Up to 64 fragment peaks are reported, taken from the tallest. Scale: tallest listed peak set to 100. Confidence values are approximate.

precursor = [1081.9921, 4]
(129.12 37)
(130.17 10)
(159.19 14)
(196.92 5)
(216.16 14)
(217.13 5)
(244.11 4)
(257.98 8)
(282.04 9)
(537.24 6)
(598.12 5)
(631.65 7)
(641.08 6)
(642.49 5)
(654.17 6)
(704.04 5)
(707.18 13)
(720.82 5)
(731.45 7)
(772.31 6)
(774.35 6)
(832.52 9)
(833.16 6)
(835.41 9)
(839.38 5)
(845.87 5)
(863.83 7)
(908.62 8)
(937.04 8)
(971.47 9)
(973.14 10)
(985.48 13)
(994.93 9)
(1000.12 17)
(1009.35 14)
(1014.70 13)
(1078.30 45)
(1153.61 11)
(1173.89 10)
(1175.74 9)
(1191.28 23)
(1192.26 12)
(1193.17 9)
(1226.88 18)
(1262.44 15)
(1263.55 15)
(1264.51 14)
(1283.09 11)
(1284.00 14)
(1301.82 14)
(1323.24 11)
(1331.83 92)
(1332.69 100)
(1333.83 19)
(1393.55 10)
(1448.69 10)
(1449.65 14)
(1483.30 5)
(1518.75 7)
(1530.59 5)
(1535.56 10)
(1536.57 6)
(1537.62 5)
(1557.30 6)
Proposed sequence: WSDERNDEDDWSKPLAPNDRVEQELFSGSNTGINFEK, probability 0.99
Modified residues: none | Elemental formula: C186H274N52O68 | Monoisotopic mass: 4323.9581 Da | Precursor mass error: -4.3 ppm | Explained intensity: 44% | Taxon: Xenopus laevis | Stretches of unproven order: W1-D10, W11-S12, P17-N18, D19-V21, E22-E24, L25-F26, S27-G28, S29-T31, G32-I33, F35-K37
Explained peaks:
(129.12 37) y1-H2O
(130.17 10) unknown
(159.19 14) unknown
(196.92 5) unknown
(216.16 14) unknown
(217.13 5) unknown
(244.11 4) unknown
(257.98 8) y2-H2O
(282.04 9) unknown
(537.24 6) y4
(598.12 5) unknown
(631.65 7) b10++
(641.08 6) unknown
(642.49 5) unknown
(654.17 6) unknown
(704.04 5) unknown
(707.18 13) y6
(720.82 5) unknown
(731.45 7) unknown
(772.31 6) unknown
(774.35 6) unknown
(832.52 9) b13++
(833.16 6) unknown
(835.41 9) unknown
(839.38 5) unknown
(845.87 5) unknown
(863.83 7) unknown
(908.62 8) unknown
(937.04 8) unknown
(971.47 9) b24+++
(973.14 10) b16++
(985.48 13) unknown
(994.93 9) unknown
(1000.12 17) unknown
(1009.35 14) y9
(1014.70 13) unknown
(1078.30 45) b18++
(1153.61 11) y11
(1173.89 10) unknown
(1175.74 9) unknown
(1191.28 23) y21++
(1192.26 12) unknown
(1193.17 9) unknown
(1226.88 18) y22++
(1262.44 15) b10
(1263.55 15) b21++
(1264.51 14) unknown
(1283.09 11) y23++
(1284.00 14) unknown
(1301.82 14) b34+++
(1323.24 11) unknown
(1331.83 92) y24++
(1332.69 100) unknown
(1333.83 19) unknown
(1393.55 10) unknown
(1448.69 10) unknown
(1449.65 14) unknown
(1483.30 5) unknown
(1518.75 7) unknown
(1530.59 5) unknown
(1535.56 10) b12
(1536.57 6) b12 M+1
(1537.62 5) unknown
(1557.30 6) unknown

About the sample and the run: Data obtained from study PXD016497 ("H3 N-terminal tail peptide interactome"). Organism of origin: Xenopus laevis. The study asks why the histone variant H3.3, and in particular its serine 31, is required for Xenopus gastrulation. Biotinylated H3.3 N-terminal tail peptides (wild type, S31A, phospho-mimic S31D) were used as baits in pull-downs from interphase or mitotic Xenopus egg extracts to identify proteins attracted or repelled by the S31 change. Recorded for this sample: material: egg extract; extract: biotinylated H3.3 N-terminal tail peptide pull-down, streptavidin beads. Digest: trypsin. MS/MS on Orbitrap Fusion, fragmentation by HCD. Fragments were measured at unit resolution, so match them within 0.5 m/z.